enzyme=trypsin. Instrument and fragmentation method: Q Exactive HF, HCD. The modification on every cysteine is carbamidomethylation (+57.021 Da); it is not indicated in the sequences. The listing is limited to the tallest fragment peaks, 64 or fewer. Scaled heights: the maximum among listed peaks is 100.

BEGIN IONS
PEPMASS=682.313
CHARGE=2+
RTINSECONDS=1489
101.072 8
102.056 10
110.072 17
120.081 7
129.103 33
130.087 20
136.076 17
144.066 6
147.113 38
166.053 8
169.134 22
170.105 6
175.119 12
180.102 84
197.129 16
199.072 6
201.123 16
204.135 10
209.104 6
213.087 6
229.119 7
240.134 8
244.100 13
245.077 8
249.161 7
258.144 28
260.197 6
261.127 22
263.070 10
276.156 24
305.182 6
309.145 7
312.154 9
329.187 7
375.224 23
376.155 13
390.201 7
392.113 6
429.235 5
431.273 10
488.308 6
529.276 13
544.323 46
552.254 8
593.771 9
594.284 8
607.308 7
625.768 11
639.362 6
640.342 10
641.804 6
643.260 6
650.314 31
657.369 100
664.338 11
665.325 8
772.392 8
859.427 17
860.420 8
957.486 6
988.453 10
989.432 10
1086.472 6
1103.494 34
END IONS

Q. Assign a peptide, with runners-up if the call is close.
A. LM[+15.9949]DESDPERQK
Estimated probability: 0.99

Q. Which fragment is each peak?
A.
m/z 147.113: y1
m/z 431.273: y3
m/z 657.369: y5
m/z 329.187: y5^2
m/z 772.392: y6
m/z 859.427: y7
m/z 1103.494: y9
m/z 552.254: y9^2
m/z 625.768: y10^2
m/z 261.127: b2
m/z 376.155: b3
m/z 129.103: y1-H2O
m/z 130.087: y1-NH3
m/z 258.144: y2-NH3
m/z 639.362: y5-H2O
m/z 640.342: y5-NH3
m/z 1086.472: y9-NH3
m/z 593.771: y10-CH4SO^2
m/z 197.129: b2-CH4SO
m/z 312.154: b3-CH4SO
m/z 643.260: b6-CH4SO
m/z 650.314: parent-CH4SO^2
m/z 392.113: int M[+15.9949]DE
m/z 101.072: imm(Q)
m/z 102.056: imm(E)

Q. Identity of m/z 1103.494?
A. The ion observed at m/z 1103.494 is y9. It represents the last 9 residues (DESDPERQK), charge 1+.

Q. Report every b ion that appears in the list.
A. b2 and b3.

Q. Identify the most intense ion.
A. That's y5 at m/z 657.369, in other words the last 5 residues (PERQK), charge 1+.